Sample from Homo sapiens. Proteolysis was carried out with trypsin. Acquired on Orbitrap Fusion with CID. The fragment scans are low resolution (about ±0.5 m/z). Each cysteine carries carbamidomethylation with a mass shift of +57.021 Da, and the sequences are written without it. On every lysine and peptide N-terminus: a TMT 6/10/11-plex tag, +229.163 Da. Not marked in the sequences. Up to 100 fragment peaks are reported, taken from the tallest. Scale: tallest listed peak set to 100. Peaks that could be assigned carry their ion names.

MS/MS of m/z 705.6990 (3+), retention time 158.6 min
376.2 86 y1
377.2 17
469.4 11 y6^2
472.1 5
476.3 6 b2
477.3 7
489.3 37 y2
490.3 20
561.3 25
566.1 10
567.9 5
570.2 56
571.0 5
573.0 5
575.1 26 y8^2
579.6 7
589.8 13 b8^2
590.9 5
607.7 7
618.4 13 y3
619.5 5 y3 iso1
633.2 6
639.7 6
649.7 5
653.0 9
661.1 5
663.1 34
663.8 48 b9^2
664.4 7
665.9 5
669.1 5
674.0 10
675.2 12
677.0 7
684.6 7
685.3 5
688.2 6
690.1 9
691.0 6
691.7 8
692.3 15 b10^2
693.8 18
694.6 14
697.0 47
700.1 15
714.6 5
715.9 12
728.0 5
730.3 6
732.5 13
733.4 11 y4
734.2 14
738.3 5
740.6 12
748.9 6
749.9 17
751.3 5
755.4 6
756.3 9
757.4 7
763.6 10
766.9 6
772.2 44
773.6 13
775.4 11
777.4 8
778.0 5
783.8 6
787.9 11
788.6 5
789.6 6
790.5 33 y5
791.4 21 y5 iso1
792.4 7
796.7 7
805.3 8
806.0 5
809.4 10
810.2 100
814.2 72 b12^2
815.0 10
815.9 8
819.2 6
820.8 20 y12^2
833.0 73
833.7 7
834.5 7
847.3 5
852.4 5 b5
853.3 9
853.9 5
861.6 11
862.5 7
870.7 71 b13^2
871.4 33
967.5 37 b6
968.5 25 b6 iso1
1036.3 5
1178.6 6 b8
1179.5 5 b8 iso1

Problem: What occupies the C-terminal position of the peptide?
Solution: Lysine, i.e. K.

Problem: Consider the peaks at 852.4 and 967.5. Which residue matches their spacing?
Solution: Observed 115.1, residue mass 115.0, matched to aspartate (D).

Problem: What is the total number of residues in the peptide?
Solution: 14 residues in total.

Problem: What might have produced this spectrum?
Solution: FVDFNDPNFGDELK [99%]